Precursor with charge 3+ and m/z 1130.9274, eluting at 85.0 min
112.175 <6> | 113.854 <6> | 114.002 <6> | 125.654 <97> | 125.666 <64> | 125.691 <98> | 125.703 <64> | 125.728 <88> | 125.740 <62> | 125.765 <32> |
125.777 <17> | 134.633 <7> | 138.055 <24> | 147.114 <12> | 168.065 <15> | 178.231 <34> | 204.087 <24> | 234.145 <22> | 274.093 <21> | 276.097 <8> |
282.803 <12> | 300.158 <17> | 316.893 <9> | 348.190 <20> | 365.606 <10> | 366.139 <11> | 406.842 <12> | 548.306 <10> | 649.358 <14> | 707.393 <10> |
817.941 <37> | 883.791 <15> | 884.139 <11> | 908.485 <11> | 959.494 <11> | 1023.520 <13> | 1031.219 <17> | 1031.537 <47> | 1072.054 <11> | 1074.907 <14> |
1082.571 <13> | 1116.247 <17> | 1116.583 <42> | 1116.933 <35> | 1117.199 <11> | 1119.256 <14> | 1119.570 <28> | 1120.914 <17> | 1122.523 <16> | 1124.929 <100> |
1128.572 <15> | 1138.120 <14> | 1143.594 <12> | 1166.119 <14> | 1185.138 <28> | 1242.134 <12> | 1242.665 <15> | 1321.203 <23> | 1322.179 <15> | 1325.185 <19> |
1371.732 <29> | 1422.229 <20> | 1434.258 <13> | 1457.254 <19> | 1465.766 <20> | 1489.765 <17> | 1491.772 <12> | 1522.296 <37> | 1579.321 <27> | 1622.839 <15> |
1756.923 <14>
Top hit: GLEILTDMSRPVQ(+0.98)LSDRETLLNSATTSLNSK (0.80) / GLEILTDMSRPVQLSDRETLLN(+0.98)SATTSLNSK (0.05)
Protein match: T-complex protein 1 subunit delta (Cct4, P80315) | Position in protein: 144-174 | Protein's organism: Mus musculus | Precursor neutral mass: 3389.760 Da
Peak labels for the leading candidate: [(147.114, "y1"), (234.145, "y2"), (300.158, "b3"), (348.190, "y3"), (548.306, "y5"), (649.358, "y6"), (817.941, "y15^2+"), (908.485, "y9"), (1031.537, "y19-NH3^2+"), (1072.054, "b19^2+"), (1116.583, "b10"), (1119.570, "b20-H2O^2+"), (1124.929, "parent-H2O^3+"), (1128.572, "b20^2+"), (1138.120, "y21^2+"), (1185.138, "b21^2+"), (1242.134, "b22^2+"), (1321.203, "b24^2+"), (1325.185, "y24^2+"), (1371.732, "b25^2+"), (1422.229, "b26^2+"), (1457.254, "b27-NH3^2+"), (1465.766, "b27^2+"), (1489.765, "y27^2+"), (1522.296, "b28^2+"), (1579.321, "b29^2+"), (1622.839, "b30^2+"), (1756.923, "b16")]

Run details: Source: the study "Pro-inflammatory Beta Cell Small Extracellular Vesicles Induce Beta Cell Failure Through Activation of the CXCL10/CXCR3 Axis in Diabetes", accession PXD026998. The specimen is from Mus musculus. Pelleted small EVs lysed in 2% SDS, BCA quantified, trypsin digested overnight; nanoLC-MS/MS on Orbitrap Fusion Lumos in data-dependent mode; MaxQuant/Andromeda search against mouse SwissProt, label-free with match between runs. Experimental condition: strain: MIN6; material: small extracellular vesicles from beta cells. Proteolytic enzyme: trypsin. The fragmentation method was HCD, and the measurements were made on Orbitrap Fusion Lumos.